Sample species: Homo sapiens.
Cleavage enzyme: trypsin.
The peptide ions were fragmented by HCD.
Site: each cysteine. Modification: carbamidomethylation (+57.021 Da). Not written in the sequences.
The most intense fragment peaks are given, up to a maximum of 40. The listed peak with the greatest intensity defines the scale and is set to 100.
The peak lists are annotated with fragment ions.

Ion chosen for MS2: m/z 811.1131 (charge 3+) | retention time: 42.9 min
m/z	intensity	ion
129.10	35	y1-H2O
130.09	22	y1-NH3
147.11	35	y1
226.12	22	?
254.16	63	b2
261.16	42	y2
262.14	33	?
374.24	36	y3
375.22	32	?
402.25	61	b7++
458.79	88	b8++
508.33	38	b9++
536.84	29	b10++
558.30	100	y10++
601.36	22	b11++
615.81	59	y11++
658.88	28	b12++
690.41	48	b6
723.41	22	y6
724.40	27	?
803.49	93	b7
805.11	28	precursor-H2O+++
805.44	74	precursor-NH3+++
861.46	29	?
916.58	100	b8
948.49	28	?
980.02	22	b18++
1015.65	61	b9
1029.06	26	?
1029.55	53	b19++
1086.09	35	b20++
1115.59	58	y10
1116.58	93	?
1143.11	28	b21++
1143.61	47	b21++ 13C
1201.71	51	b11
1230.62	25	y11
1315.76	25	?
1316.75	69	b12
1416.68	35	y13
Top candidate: RPHLSVILVGEN[+0.9840]PASHSYVLNK (good, 95%)
Mods: deamidation on N12
Calculated mass: 2430.3019 Da
Share of listed intensity explained: 83%
Organism: Homo sapiens